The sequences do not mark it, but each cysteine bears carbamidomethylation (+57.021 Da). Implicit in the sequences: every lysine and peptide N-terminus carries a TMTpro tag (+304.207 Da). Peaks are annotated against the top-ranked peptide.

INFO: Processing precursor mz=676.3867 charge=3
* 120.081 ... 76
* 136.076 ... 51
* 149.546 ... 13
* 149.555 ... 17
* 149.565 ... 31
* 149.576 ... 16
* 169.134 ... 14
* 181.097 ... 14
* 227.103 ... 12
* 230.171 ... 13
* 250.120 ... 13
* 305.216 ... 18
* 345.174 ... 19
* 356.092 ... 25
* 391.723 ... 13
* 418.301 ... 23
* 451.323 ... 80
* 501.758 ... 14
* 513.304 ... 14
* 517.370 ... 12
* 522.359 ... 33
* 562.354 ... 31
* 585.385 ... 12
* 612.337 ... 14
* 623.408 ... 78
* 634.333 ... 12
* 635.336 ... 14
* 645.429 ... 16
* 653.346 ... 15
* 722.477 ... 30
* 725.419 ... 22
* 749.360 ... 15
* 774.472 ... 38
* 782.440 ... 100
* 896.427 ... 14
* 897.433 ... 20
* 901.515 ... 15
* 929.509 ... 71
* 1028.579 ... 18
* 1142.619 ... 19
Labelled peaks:
mz,ion
120.08,Imm-F
136.08,Imm-Y
305.22,tag ion
451.32,y1
522.36,y2
562.35,b3
623.41,y3
722.48,y4
725.42,b4
782.44,b5
901.52,a6
929.51,b6
1028.58,b7
1142.62,b8
Top hit: SLGYGFVNYVTAK (almost certain)
Formula: C83[13C]14H149N17[15N]4O25
Calculated monoisotopic mass: 2026.1385 Da
Error: -0.1 ppm
Cleavages seen: 10 of 12
Protein match: ELAV-like protein 1 (Elavl1, P70372)
Position in protein: 60-72
Species: Mus musculus
Cleavage: one end was not made by the enzyme
Residues whose order the peaks leave open: S1-G3

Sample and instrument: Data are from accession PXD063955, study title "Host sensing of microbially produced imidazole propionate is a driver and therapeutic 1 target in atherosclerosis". The sample was prepared from Mus musculus. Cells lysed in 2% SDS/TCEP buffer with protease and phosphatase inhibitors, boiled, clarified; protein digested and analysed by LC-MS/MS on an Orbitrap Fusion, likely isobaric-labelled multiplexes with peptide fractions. The protein sample was treated with trypsin for digestion. The measurements used Orbitrap Fusion as the mass spectrometer and HCD for fragmentation.